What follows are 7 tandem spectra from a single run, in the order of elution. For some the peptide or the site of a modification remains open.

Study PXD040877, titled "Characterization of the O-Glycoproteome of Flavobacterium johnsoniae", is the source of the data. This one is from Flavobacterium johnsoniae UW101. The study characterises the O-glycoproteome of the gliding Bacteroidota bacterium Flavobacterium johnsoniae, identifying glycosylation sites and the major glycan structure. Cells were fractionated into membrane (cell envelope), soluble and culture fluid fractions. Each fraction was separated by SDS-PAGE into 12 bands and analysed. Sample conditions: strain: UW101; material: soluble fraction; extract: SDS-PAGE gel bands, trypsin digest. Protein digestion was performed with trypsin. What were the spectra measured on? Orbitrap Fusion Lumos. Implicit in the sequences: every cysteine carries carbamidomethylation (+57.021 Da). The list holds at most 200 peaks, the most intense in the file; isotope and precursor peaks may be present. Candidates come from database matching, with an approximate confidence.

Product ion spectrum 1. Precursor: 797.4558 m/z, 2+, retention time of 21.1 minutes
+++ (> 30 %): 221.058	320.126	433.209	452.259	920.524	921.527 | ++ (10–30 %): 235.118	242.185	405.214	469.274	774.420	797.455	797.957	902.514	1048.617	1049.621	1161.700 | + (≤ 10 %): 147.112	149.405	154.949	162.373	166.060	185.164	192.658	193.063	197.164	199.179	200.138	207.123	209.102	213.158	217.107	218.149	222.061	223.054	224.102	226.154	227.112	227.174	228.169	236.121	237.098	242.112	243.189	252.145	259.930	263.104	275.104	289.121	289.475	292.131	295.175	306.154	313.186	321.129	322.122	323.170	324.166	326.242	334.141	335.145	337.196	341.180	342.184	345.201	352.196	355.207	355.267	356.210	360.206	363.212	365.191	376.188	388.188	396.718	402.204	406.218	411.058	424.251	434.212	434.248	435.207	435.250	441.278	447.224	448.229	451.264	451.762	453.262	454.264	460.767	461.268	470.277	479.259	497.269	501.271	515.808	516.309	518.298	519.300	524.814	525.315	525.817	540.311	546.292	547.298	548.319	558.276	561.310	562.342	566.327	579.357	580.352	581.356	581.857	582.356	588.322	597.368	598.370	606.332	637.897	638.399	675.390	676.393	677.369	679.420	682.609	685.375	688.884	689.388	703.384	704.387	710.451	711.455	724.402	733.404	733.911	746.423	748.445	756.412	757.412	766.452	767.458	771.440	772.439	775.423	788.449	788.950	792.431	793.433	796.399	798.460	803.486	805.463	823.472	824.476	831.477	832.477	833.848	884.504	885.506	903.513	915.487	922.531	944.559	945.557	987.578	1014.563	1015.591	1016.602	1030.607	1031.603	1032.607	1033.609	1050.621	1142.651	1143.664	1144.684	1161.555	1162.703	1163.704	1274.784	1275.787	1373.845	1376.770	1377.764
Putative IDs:
#1 GM(diox)VIIKPGSVKPHAK, 0.90
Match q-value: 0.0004 | Residues the ladder does not order: G1-M2
Peaks accounted for:
147.11: y1
185.16: int(VI-CO)
193.06: a2
199.18: int(II-CO)
200.14: y2-H2O
207.12: int(PH-CO)
209.10: int(HA)
213.16: int(VI)
218.15: y2
221.06: b2
222.06: b2 M+1
224.10: int(PGS-H2O)
226.15: int(KP)
227.17: int(II)
228.17: int(VK)
235.12: int(PH)
236.12: int(PH) M+1
242.11: int(PGS)
242.19: int(IK)
243.19: int(IK) M+1
263.10: int(M(diox)V)
292.13: a3
306.15: int(PHA)
320.13: b3
321.13: b3 M+1
326.24: int(VII)
337.20: y3-H2O
341.18: int(PGSV)
342.18: int(PGSV) M+1
355.21: y3
355.27: int(IIK)
356.21: y3 M+1
363.21: int(KPH)
376.19: int(M(diox)VI)
405.21: a4
406.22: a4 M+1
433.21: b4
434.21: b4 M+1
434.25: y4-H2O
435.25: y4-H2O M+1
452.26: y4
453.26: y4 M+1
454.26: y4 M+2
460.77: y9²⁺
461.27: y9²⁺ M+1
469.27: int(PGSVK)
470.28: int(PGSVK) M+1
515.81: y10-H2O²⁺
516.31: y10-H2O²⁺ M+1
518.30: a5
519.30: a5 M+1
524.81: y10²⁺
525.32: y10²⁺ M+1
525.82: y10²⁺ M+2
546.29: b5
547.30: b5 M+1
566.33: int(PGSVKP)
580.35: y5
581.36: y5 M+1
582.36: y5 M+2
637.90: y12²⁺
638.40: y12²⁺ M+1
679.42: y6
688.88: b13²⁺
689.39: b13²⁺ M+1
724.40: b14²⁺
748.45: y7-H2O
766.45: y7
767.46: y7 M+1
771.44: b7
772.44: b7 M+1
788.45: p-H2O²⁺
788.95: p-H2O²⁺ M+1
797.46: p²⁺
797.96: p²⁺ M+1
798.46: p²⁺ M+2
805.46: y8-H2O
823.47: y8
824.48: y8 M+1
902.51: y9-H2O
903.51: y9-H2O M+1
915.49: b9
920.52: y9
921.53: y9 M+1
922.53: y9 M+2
1014.56: b10
1030.61: y10-H2O
1031.60: y10-H2O M+1
1032.61: y10-H2O M+2
1048.62: y10
1049.62: y10 M+1
1050.62: y10 M+2
1142.65: b11
1143.66: b11 M+1
1144.68: y11-NH3
1161.70: y11
1162.70: y11 M+1
1163.70: y11 M+2
1274.78: y12
1275.79: y12 M+1
1373.85: y13
1376.77: b13
1377.76: b13 M+1

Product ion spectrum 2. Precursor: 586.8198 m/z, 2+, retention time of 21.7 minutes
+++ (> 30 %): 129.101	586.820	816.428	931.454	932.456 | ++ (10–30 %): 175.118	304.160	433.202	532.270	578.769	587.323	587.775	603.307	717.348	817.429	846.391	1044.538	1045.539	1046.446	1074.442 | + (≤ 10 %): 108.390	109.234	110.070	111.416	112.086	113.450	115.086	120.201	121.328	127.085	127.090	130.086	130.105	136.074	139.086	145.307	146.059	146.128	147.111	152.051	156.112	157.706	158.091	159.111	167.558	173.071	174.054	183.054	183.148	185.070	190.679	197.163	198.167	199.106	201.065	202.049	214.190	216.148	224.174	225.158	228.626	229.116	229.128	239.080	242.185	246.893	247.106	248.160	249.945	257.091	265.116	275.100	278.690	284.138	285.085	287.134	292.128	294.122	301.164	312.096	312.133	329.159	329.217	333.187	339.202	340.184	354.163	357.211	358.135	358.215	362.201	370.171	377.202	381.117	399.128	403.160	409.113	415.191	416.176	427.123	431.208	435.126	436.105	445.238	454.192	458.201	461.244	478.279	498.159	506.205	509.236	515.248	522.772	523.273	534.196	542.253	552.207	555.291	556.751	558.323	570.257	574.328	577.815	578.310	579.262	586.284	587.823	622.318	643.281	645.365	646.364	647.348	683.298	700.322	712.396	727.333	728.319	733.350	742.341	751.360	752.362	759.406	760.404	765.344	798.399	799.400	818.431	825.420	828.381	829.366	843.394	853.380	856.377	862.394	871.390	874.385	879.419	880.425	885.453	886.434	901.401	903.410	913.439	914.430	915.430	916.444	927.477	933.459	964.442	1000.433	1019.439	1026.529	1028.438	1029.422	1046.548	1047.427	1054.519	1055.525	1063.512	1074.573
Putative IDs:
#1 KIN(deam)GNALQSAR, 0.99
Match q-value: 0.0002 | Residues the ladder does not order: none
Peaks accounted for:
112.09: imm. R-NH3
158.09: y1-NH3
175.12: y1
214.19: a2
224.17: b2-H2O
225.16: b2-NH3
229.12: int(IN(deam))
229.13: y2-NH3
242.19: b2
287.13: int(QSA)
329.22: a3
333.19: y3
339.20: b3-H2O
340.18: b3-NH3
357.21: b3
358.14: int(N(deam)GNA)
358.22: b3 M+1
461.24: y4
522.77: y10²⁺
523.27: y10²⁺ M+1
574.33: y5
577.82: p-H2O²⁺
578.31: p-NH3²⁺
586.82: p²⁺
587.32: p²⁺ M+1
587.82: p²⁺ M+2
645.37: y6
646.36: y6 M+1
712.40: b7
759.41: y7
760.40: y7 M+1
799.40: y8-NH3
816.43: y8
817.43: y8 M+1
818.43: y8 M+2
913.44: y9-H2O
914.43: y9-NH3
915.43: y9-NH3 M+1
927.48: b9
931.45: y9
932.46: y9 M+1
933.46: y9 M+2
1026.53: y10-H2O
1044.54: y10
1045.54: y10 M+1
1046.55: y10 M+2

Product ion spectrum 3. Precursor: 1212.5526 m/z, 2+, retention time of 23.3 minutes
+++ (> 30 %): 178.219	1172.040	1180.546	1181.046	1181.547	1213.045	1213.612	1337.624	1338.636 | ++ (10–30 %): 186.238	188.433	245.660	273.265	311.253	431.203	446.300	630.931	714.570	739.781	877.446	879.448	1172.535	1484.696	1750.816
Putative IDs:
#1 GRELTEALSQHDFHEQNM(ox)HK picked at isotope +1, 0.40
Peaks accounted for:
431.20: y3
1337.62: b12
1338.64: b12 M+1
1484.70: b13
1750.82: b15

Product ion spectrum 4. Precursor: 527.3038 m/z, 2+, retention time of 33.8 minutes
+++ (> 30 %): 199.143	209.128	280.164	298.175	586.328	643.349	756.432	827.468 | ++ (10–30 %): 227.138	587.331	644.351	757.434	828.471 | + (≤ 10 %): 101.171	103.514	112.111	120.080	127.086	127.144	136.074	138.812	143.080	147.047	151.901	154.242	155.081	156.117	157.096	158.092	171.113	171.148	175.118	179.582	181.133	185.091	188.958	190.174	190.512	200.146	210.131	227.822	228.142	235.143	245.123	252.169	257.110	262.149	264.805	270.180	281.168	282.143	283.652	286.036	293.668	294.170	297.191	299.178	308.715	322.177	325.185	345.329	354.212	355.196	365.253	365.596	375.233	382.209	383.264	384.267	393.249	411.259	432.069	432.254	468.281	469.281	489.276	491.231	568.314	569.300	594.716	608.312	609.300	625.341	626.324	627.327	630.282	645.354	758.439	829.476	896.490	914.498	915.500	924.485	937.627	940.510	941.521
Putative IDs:
#1 (+26)-LSALGPGGLSR, 0.85
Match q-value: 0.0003 | Residues the ladder does not order: none
Peaks accounted for:
112.11: a1
127.09: int(GP-CO)
155.08: int(GP)
158.09: y1-NH3
171.11: int(LG)
175.12: y1
199.14: a2
200.15: a2 M+1
209.13: b2-H2O
210.13: b2-H2O M+1
227.14: b2
228.14: b2 M+1
245.12: y2-NH3
262.15: y2
270.18: a3
280.16: b3-H2O
281.17: b3-H2O M+1
293.67: y6²⁺
294.17: y6²⁺ M+1
298.18: b3
299.18: b3 M+1
322.18: y7²⁺
325.19: int(LGPG)
375.23: y3
383.26: a4
384.27: a4 M+1
393.25: b4-H2O
411.26: b4
432.25: y4
468.28: b5
469.28: b5 M+1
489.28: y5
568.31: y6-H2O
569.30: y6-NH3
586.33: y6
587.33: y6 M+1
625.34: y7-H2O
626.32: y7-NH3
627.33: y7-NH3 M+1
643.35: y7
644.35: y7 M+1
645.35: y7 M+2
756.43: y8
757.43: y8 M+1
758.44: y8 M+2
827.47: y9
828.47: y9 M+1
829.48: y9 M+2
896.49: y10-H2O
914.50: y10
915.50: y10 M+1

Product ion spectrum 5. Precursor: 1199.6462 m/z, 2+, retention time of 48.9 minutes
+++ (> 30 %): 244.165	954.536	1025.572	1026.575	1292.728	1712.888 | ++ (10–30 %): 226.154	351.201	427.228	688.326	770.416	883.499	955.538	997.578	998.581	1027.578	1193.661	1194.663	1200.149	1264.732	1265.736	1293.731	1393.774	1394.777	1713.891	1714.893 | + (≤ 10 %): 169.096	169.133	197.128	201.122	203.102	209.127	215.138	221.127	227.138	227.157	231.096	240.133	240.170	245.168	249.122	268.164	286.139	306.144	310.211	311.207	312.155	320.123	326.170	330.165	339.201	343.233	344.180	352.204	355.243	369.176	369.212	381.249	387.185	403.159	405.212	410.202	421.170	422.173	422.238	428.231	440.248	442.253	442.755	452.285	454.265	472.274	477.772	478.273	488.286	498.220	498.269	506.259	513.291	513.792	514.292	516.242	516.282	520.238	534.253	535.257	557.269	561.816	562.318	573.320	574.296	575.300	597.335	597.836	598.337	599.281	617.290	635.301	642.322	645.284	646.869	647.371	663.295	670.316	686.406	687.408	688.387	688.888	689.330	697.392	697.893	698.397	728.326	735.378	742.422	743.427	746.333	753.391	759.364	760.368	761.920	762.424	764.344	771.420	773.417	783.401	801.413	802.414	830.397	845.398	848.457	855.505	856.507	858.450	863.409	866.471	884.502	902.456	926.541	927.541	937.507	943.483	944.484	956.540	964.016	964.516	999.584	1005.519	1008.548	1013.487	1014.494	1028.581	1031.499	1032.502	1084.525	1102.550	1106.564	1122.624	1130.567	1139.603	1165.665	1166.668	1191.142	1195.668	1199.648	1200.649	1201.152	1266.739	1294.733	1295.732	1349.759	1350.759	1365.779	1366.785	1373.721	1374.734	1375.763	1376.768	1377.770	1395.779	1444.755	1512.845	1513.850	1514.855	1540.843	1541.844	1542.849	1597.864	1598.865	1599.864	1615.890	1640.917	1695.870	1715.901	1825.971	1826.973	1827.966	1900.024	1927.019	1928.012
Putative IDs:
#1 (ac)-RLDFPVLAAPAVTFGDITEVPK, 0.30
Peaks accounted for:
169.10: int(AP)
169.13: int(PV-CO)
197.13: int(PV)
201.12: int(VT)
203.10: int(TE-CO)
215.14: int(IT)
221.13: int(TF-CO)
226.15: y2-H2O
227.14: y2-NH3
227.16: y2-H2O M+1
231.10: int(TE)
240.13: int(AAP)
244.17: y2
245.17: y2 M+1
249.12: int(TF)
268.16: int(PAV)
286.14: int(GDI)
306.14: int(TFG)
310.21: int(PVL)
312.16: int(DIT-H2O)
320.12: int(FGD)
326.17: int(EVP)
330.17: int(DIT)
339.20: int(APAV)
343.23: y3
344.18: int(ITE)
369.21: int(PAVT)
381.25: int(PVLA)
387.19: int(GDIT)
405.21: int(VTFG)
410.20: b3-NH3
421.17: int(TFGD)
422.17: int(TFGD) M+1
427.23: b3
428.23: b3 M+1
452.29: int(PVLAA)
454.27: y4-H2O
472.27: y4
516.28: int(PAVTF)
557.27: b4-NH3
573.32: y5
574.30: b4
575.30: b4 M+1
597.34: b11²⁺
597.84: b11²⁺ M+1
598.34: b11²⁺ M+2
646.87: b12²⁺
647.37: b12²⁺ M+1
686.41: y6
687.41: y6 M+1
688.39: b13-H2O²⁺
688.89: b13-H2O²⁺ M+1
697.39: b13²⁺
697.89: b13²⁺ M+1
698.40: b13²⁺ M+2
742.42: a6
743.43: a6 M+1
753.39: b6-NH3
761.92: b14-H2O²⁺
762.42: b14-H2O²⁺ M+1
770.42: b6
771.42: b6 M+1
855.51: a7
856.51: a7 M+1
858.45: y8
866.47: b7-NH3
883.50: b7
884.50: b7 M+1
926.54: a8
927.54: a8 M+1
937.51: b8-NH3
954.54: b8
955.54: b8 M+1
956.54: b8 M+2
964.02: b18²⁺
964.52: b18²⁺ M+1
997.58: a9
998.58: a9 M+1
999.58: a9 M+2
1005.52: y9
1008.55: b9-NH3
1025.57: b9
1026.58: b9 M+1
1027.58: b9 M+2
1028.58: b9 M+3
1106.56: y10
1122.62: b10
1165.67: a11
1166.67: a11 M+1
1191.14: p-NH3²⁺
1193.66: b11
1194.66: b11 M+1
1195.67: b11 M+2
1199.65: p²⁺
1200.15: p²⁺ M+1
1200.65: p²⁺ M+2
1201.15: p²⁺ M+3
1264.73: a12
1265.74: a12 M+1
1266.74: a12 M+2
1292.73: b12
1293.73: b12 M+1
1294.73: b12 M+2
1295.73: b12 M+3
1365.78: a13
1366.79: a13 M+1
1373.72: y13
1374.73: y13 M+1
1375.76: b13-H2O
1376.77: b13-H2O M+1
1377.77: b13-H2O M+2
1393.77: b13
1394.78: b13 M+1
1395.78: b13 M+2
1444.76: y14
1512.85: a14
1513.85: a14 M+1
1514.86: a14 M+2
1540.84: b14
1541.84: b14 M+1
1542.85: b14 M+2
1597.86: b15
1598.87: b15 M+1
1599.86: b15 M+2
1695.87: b16-NH3
1712.89: b16
1713.89: b16 M+1
1714.89: b16 M+2
1715.90: b16 M+3
1825.97: b17
1826.97: b17 M+1
1827.97: b17 M+2
1927.02: b18
1928.01: b18 M+1

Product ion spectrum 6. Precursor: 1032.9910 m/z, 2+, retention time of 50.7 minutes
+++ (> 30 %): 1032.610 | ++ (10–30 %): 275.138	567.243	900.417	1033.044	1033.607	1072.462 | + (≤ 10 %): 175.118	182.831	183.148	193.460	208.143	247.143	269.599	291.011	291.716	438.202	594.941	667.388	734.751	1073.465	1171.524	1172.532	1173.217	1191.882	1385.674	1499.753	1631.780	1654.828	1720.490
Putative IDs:
#1 (+26)-TFYEITIVGDGSSPYSFR, 0.35
Peaks accounted for:
175.12: y1
247.14: a2
275.14: b2
438.20: b3
567.24: b4
900.42: y8
1072.46: y10
1073.47: y10 M+1
1171.52: y11
1172.53: y11 M+1
1385.67: y13

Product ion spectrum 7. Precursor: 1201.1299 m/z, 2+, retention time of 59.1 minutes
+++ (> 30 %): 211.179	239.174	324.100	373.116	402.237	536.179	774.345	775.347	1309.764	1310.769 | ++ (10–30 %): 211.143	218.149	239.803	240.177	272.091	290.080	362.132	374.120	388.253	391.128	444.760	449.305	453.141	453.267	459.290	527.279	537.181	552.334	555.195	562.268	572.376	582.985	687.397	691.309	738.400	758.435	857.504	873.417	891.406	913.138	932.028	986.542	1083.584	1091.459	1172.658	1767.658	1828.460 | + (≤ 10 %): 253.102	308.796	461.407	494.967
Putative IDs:
#1 (+26)-VLYCETVSNPLLEVADIAGLAK, 0.90
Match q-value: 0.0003 | Residues the ladder does not order: V1-L2, T6-N9, P10-L12, G19-L20, A21-K22
Peaks accounted for:
211.14: int(PL)
211.18: a2
218.15: y2
239.17: b2
240.18: b2 M+1
290.08: int(CE)
324.10: int(YC)
373.12: int(CET-H2O)
374.12: int(CET-H2O) M+1
388.25: y4
391.13: int(CET)
402.24: b3
453.14: int(YCE)
453.27: int(PLLE)
459.29: y5
552.33: int(PLLEV)
562.27: b4
572.38: y6
687.40: y7
691.31: b5
758.44: y8
774.35: b6-H2O
775.35: b6-H2O M+1
857.50: y9
873.42: b7-H2O
986.54: y10
1309.76: y13
1310.77: y13 M+1